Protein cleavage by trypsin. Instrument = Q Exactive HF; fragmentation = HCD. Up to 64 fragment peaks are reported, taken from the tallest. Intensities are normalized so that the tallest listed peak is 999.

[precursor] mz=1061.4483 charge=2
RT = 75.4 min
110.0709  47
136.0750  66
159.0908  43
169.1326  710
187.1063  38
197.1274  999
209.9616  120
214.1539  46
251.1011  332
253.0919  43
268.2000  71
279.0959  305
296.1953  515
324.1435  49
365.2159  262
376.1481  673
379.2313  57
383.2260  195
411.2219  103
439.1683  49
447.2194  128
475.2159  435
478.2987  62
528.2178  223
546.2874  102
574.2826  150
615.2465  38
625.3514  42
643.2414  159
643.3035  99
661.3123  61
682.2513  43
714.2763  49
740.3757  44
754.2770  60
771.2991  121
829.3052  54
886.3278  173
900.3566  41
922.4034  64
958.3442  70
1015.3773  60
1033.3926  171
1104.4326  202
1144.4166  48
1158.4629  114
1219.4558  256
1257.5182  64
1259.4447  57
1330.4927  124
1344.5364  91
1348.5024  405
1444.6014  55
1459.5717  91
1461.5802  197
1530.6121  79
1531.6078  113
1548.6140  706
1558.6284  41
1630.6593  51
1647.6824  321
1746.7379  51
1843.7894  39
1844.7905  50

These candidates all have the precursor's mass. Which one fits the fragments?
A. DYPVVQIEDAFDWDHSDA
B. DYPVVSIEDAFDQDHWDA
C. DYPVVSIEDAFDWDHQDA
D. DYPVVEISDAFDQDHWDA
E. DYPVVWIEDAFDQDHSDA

Which one? B, DYPVVSIEDAFDQDHWDA.

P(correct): 99%
Fragment assignments:
- 110.0709: imm H
- 136.0750: imm Y
- 159.0908: imm W
- 169.1326: internal PV-CO
- 187.1063: internal VS
- 197.1274: internal PV
- 251.1011: a2
- 253.0919: internal DH
- 279.0959: b2
- 296.1953: internal PVV
- 324.1435: internal HW
- 376.1481: b3
- 383.2260: internal PVVS
- 439.1683: internal DHW
- 447.2194: a4
- 475.2159: b4
- 528.2178: y4
- 546.2874: a5
- 574.2826: b5
- 625.3514: internal PVVSIE
- 643.2414: y5
- 643.3035: b6-H2O
- 661.3123: b6
- 754.2770: y6-NH3
- 771.2991: y6
- 886.3278: y7
- 922.4034: y16^2
- 1015.3773: y8-H2O
- 1033.3926: y8
- 1104.4326: y9
- 1219.4558: y10
- 1330.4927: y11-H2O
- 1348.5024: y11
- 1461.5802: y12
- 1530.6121: y13-H2O
- 1531.6078: y13-H2O iso1
- 1548.6140: y13
- 1630.6593: y14-NH3
- 1647.6824: y14
- 1746.7379: y15
- 1843.7894: y16
- 1844.7905: y16 iso1